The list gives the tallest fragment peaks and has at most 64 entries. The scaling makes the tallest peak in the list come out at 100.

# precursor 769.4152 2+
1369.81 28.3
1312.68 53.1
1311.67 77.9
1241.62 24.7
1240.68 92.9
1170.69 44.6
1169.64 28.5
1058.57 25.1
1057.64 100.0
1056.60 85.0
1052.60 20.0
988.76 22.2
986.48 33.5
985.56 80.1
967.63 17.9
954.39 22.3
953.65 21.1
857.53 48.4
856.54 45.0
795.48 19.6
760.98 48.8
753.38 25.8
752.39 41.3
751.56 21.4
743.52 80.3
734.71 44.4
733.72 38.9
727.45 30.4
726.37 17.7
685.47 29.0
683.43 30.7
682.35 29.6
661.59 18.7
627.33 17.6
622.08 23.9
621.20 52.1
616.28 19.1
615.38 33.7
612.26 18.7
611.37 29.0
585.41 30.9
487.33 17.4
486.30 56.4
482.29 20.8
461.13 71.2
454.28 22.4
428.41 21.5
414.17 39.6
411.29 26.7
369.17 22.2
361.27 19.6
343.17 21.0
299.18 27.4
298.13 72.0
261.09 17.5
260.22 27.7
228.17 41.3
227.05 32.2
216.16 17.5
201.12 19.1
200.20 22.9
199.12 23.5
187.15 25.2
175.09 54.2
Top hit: APEALAEIKEPVDR
ID confidence: almost certain, 99%
Modifications: none
Chemical formula: C67H112N18O23
Mass error: +0.7 ppm
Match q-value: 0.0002
Precursor neutral mass: 1536.816 Da
Residues the ladder does not order: A1-P2, P11-D13
Interpreted peaks: 175.09 y1, 298.13 b3, 369.17 b4, 454.28 a5, 482.29 b5, 486.30 y4, 487.33 y4 isotope, 585.41 y10^2+, 615.38 y5, 621.20 y11^2+, 682.35 b7, 685.47 y12^2+, 726.37 y6-NH3, 743.52 y6, 795.48 b8, 856.54 y7, 967.63 y8-H2O, 985.56 y8, 986.48 y8 isotope, 1052.60 b10, 1056.60 y9, 1169.64 y10, 1240.68 y11, 1241.62 y11 isotope, 1369.81 y12

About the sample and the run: Conditions of this sample: organism: enrichment culture (Acetobacterium wieringae and Comamonas sp.); material: cells; medium: H2/bicarbonate minimal medium; treatment: isoprene; time: 10 days. The protease here was trypsin. Tandem mass spectra were obtained on Orbitrap Fusion Lumos by means of HCD fragmentation. Fragments were measured at unit resolution, so match them within 0.5 m/z.